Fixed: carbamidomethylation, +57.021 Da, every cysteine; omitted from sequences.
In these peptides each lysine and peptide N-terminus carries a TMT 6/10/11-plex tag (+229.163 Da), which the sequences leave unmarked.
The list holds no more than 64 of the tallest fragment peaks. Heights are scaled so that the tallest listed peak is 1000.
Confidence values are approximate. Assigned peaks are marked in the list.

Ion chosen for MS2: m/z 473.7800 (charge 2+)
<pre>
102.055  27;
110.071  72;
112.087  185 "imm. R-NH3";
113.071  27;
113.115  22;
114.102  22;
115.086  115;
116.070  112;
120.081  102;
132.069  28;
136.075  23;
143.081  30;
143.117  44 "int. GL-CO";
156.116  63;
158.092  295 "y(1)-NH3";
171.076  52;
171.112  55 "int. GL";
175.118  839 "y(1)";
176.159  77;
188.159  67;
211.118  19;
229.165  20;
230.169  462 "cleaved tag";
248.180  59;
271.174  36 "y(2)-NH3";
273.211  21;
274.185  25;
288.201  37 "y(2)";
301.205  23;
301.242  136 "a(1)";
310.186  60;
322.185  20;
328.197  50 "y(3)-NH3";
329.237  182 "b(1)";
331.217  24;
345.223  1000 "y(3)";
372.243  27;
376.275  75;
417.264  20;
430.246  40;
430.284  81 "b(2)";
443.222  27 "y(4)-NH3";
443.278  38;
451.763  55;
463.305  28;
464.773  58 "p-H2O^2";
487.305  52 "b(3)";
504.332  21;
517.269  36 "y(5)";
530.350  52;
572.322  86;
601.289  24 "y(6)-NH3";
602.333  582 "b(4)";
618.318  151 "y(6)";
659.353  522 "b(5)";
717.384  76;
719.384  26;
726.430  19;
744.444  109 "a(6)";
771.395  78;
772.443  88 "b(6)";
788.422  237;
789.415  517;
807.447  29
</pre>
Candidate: VTGDGLR (very strong)
Modified residues: only the fixed ones; Chemical formula: C37[13C]4H72N11[15N]O13; Theoretical neutral mass: 945.5446 Da; Error: +0.9 ppm; Matched intensity: 67%; Cleavages seen: 6 of 6; Organism: Nematostella vectensis; Precursor neutral mass: 945.545 Da; Order taken from the database: none

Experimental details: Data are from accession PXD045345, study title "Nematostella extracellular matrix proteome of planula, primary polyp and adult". The biological source of the sample is Nematostella vectensis. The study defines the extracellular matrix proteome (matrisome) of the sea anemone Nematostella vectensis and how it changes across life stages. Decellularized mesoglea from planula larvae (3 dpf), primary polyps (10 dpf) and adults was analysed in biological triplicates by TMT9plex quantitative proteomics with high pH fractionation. The proteins were cleaved with trypsin. The instrument in this experiment was Q Exactive.